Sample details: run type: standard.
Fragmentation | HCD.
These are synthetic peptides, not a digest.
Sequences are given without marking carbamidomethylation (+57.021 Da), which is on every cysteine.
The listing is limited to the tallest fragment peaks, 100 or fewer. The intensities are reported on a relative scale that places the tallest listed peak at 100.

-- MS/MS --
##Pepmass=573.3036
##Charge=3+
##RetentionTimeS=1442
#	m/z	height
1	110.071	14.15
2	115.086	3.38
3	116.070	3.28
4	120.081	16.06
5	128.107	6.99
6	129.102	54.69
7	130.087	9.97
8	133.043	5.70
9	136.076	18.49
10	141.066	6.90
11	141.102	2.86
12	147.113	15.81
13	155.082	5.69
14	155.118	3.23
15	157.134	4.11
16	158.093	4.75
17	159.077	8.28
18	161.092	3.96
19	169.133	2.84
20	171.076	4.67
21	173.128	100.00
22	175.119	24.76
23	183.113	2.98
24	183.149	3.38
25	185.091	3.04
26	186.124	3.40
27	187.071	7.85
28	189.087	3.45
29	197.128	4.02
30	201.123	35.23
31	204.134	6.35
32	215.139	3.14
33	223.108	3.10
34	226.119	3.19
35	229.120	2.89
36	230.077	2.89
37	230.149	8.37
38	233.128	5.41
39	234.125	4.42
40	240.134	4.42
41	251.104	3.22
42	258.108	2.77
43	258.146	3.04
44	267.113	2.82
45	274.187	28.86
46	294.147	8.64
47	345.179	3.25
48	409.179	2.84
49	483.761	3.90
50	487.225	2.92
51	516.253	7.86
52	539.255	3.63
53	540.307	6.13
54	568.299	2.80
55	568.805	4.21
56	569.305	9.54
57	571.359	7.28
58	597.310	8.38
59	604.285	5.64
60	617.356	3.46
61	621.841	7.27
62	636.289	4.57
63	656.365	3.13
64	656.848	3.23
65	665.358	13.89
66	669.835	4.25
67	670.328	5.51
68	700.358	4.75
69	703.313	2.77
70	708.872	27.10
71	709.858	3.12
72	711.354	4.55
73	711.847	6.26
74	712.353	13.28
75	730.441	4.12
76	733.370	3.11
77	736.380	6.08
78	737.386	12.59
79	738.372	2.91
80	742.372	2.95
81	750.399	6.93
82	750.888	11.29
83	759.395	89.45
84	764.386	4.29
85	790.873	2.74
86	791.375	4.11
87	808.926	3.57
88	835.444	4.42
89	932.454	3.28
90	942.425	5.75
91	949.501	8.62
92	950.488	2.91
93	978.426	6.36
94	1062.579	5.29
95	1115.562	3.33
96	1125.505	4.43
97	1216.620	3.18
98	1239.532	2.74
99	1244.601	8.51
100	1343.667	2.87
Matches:
* TVTSSYLNVRGHEVR (99%)
Formula: C73H120N24O24
Theoretical neutral mass: 1716.8907 Da
Error: -1.0 ppm
Matched intensity: 51%
Backbone bonds with an ion: 10 of 14
Neutral mass: 1716.889 Da
Annotation:
m/z 110.071: Imm-H
m/z 136.076: Imm-Y
m/z 158.093: y1-NH3
m/z 161.092: int. TS-CO
m/z 171.076: int. TS-H2O
m/z 173.128: a2
m/z 175.119: y1
m/z 183.113: b2-H2O
m/z 189.087: int. TS
m/z 201.123: b2
m/z 223.108: int. SY-CO
m/z 229.120: int. EV
m/z 251.104: int. SY
m/z 274.187: y2
m/z 483.761: y8²⁺
m/z 540.307: y9²⁺
m/z 597.310: y5
m/z 621.841: y10²⁺
m/z 665.358: y11²⁺
m/z 700.358: y12-NH3²⁺
m/z 708.872: y12²⁺
m/z 736.380: y6-NH3
m/z 750.888: y13-NH3²⁺
m/z 759.395: y13²⁺
m/z 808.926: y14²⁺
m/z 949.501: y8-NH3
m/z 1062.579: y9-NH3